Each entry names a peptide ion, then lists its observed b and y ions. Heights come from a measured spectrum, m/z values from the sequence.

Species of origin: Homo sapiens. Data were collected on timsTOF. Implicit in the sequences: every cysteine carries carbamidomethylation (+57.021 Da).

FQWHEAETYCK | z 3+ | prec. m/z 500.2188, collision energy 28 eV
276.1343 / 29% "b2"
307.1435 / 20% "y2"
364.6612 / 60% "b5^2"
450.6920 / 25% "y7^2"
462.2136 / 38% "b3"
470.2068 / 25% "y3"
515.2249 / 15% "b8^2"
519.2215 / 42% "y8^2"
571.2545 / 33% "y4"
596.7565 / 18% "b9^2"
599.2725 / 18% "b4"
612.2611 / 100% "y9^2"
676.2904 / 9% "y10^2"
676.7719 / 41% "b10^2"
700.2971 / 49% "y5"
728.3151 / 11% "b5"
771.3342 / 17% "y6"
799.3522 / 14% "b6"
900.3768 / 39% "y7"
928.3948 / 8% "b7"
1029.4425 / 18% "b8"
1037.4357 / 20% "y8"

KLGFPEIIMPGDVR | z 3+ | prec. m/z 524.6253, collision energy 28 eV
272.1479 / 13% "y5^2"
274.1874 / 34% "y2"
299.2078 / 13% "b3"
337.6682 / 13% "y6^2"
389.2143 / 18% "y3"
446.2358 / 35% "y4"
446.2762 / 12% "b4"
515.2735 / 36% "y9^2"
543.2885 / 79% "y5"
672.3715 / 50% "b6"
674.3290 / 60% "y6"
785.4556 / 100% "b7"
787.4131 / 24% "y7"
898.5397 / 31% "b8"
900.4971 / 8% "y8"
1029.5398 / 6% "y9"
1029.5802 / 20% "b9"
1126.6329 / 9% "b10"

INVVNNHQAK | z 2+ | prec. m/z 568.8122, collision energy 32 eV
218.1499 / 35% "y2"
228.1343 / 20% "b2"
327.2027 / 25% "b3"
426.2711 / 29% "b4"
483.2674 / 23% "y4"
597.3104 / 18% "y5"
711.3533 / 57% "y6"
791.4158 / 13% "b7"
810.4217 / 100% "y7"
909.4901 / 51% "y8"
919.4744 / 21% "b8"
990.5115 / 15% "b9"
1023.5330 / 10% "y9"

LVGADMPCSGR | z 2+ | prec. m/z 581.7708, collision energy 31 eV
213.1598 / 24% "b2"
232.1404 / 33% "y2"
270.1812 / 31% "b3"
341.2183 / 25% "b4"
456.2453 / 11% "b5"
479.2031 / 25% "y4"
576.2559 / 39% "y5"
587.2858 / 12% "b6"
707.2963 / 37% "y6"
822.3233 / 61% "y7"
893.3604 / 19% "y8"
950.3818 / 100% "y9"
1049.4503 / 19% "y10"

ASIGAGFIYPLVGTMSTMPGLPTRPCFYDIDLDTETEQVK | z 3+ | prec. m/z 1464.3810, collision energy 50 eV
400.2191 / 67% "b5"
457.2405 / 29% "b6"
604.3090 / 100% "b7"
717.3930 / 28% "b8"
880.4564 / 62% "b9"
1210.1293 / 98% "b24^2"
1457.1859 / 67% "y25^2"

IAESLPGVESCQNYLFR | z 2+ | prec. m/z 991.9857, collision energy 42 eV
314.1711 / 45% "b3"
401.2031 / 100% "b4"
514.2871 / 97% "b5"
767.4298 / 59% "b8"
840.4363 / 67% "y6"
983.5044 / 94% "b10"
1087.4989 / 68% "y8"
1216.5415 / 83% "y9"
1271.5936 / 90% "b12"
1469.6842 / 81% "y12"

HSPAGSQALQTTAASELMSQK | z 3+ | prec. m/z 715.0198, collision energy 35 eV
225.0982 / 31% "b2"
269.1244 / 50% "b6^2"
362.2034 / 27% "y3"
368.6723 / 70% "b8^2"
425.2143 / 100% "b9^2"
450.2096 / 57% "b5"
489.2436 / 51% "b10^2"
493.2439 / 42% "y4"
606.3279 / 23% "y5"
661.3284 / 37% "b14^2"
665.3002 / 30% "b7"
735.3705 / 26% "y6"
736.3373 / 29% "b8"
822.4026 / 88% "y7"
849.4213 / 28% "b9"
893.4397 / 20% "y8"
964.4768 / 31% "y9"
977.4799 / 24% "b10"
1078.5276 / 14% "b11"
1166.5721 / 42% "y11"
1294.6307 / 37% "y12"

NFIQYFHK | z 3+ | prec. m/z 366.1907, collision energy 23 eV
284.1717 / 87% "y2"
418.2267 / 100% "y6^2"
431.2401 / 77% "y3"
594.3035 / 34% "y4"
722.3621 / 63% "y5"
835.4461 / 42% "y6"

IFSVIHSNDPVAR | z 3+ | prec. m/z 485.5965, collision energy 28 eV
221.6423 / 28% "y4^2"
246.1561 / 23% "y2"
336.1772 / 16% "y6^2"
379.6932 / 26% "y7^2"
442.2773 / 50% "y4"
448.2227 / 91% "y8^2"
504.7647 / 26% "y9^2"
554.2989 / 22% "y10^2"
557.3042 / 10% "y5"
597.8149 / 100% "y11^2"
605.3168 / 18% "b11^2"
671.3471 / 23% "y6"
671.3491 / 31% "y12^2"
697.4032 / 21% "b6"
758.3792 / 49% "y7"
895.4380 / 26% "y8"
1008.5221 / 15% "y9"

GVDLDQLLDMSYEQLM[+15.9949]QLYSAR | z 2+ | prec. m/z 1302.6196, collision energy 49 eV
333.1881 / 60% "y3"
496.2514 / 33% "y4"
500.2351 / 65% "b5"
737.3940 / 56% "y6"
741.3777 / 100% "b7"
854.4618 / 35% "b8"
1100.5293 / 66% "b10"
1417.6780 / 81% "y11"

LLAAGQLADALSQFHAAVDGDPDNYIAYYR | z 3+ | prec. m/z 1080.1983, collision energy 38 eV
298.2125 / 65% "b3"
369.2496 / 27% "b4"
501.2456 / 35% "y3"
554.3297 / 34% "b6"
572.2827 / 25% "y4"
667.4138 / 25% "b7"
731.3177 / 42% "y12^2"
738.4509 / 29% "b8"
839.9492 / 45% "b17^2"
853.4778 / 14% "b9"
889.4834 / 69% "b18^2"
920.4185 / 22% "y16^2"
975.5076 / 33% "b20^2"
993.9527 / 43% "y17^2"
1033.0211 / 41% "b21^2"
1037.5990 / 60% "b11"
1081.5475 / 100% "b22^2"
1101.4979 / 77% "y19^2"
1124.6310 / 45% "b12"
1139.0609 / 25% "b23^2"
1174.5527 / 65% "y9"
1193.5586 / 31% "y21^2"
1196.0824 / 25% "b24^2"
1251.0720 / 12% "y22^2"
1286.5906 / 43% "y23^2"
1343.1326 / 29% "y24^2"
1346.6012 / 34% "y11"
1407.1619 / 24% "y25^2"
1471.1912 / 65% "y27^2"
1506.7097 / 23% "y28^2"